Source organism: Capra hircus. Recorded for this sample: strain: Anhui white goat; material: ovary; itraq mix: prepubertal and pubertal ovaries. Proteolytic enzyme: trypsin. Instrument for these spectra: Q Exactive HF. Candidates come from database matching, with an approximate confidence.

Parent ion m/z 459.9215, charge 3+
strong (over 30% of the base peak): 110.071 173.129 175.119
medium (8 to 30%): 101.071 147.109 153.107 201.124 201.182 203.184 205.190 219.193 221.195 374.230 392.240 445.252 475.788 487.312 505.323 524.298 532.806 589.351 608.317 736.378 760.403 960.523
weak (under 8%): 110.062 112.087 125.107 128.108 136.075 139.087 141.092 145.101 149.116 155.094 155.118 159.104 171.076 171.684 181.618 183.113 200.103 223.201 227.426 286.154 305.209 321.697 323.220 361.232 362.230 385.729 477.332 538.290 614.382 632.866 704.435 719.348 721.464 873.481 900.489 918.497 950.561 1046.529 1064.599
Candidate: [iTRAQ8plex]-SLHQYAAQR
ID confidence: secure
Close rivals: none found
Molecular formula: C53[13C]7H96N19[15N]O17 | Calculated mass: 1376.7468 Da | Error: -3.0 ppm | Share of listed intensity explained: 42% | Neutral mass: 1376.743 Da
Peak identities: 101.071 is Imm-Q | 110.071 is Imm-H | 112.087 is Imm-R-NH3 | 136.075 is Imm-Y | 175.119 is y1+ | 286.154 is y2-NH3+ | 321.697 is b3++ | 385.729 is b4++ | 392.240 is b1+ | 445.252 is y4+ | 477.332 is a2+ | 487.312 is b2-H2O+ | 505.323 is b2+ | 538.290 is b7++ | 608.317 is y5+ | 614.382 is a3+ | 719.348 is y6-NH3+ | 736.378 is y6+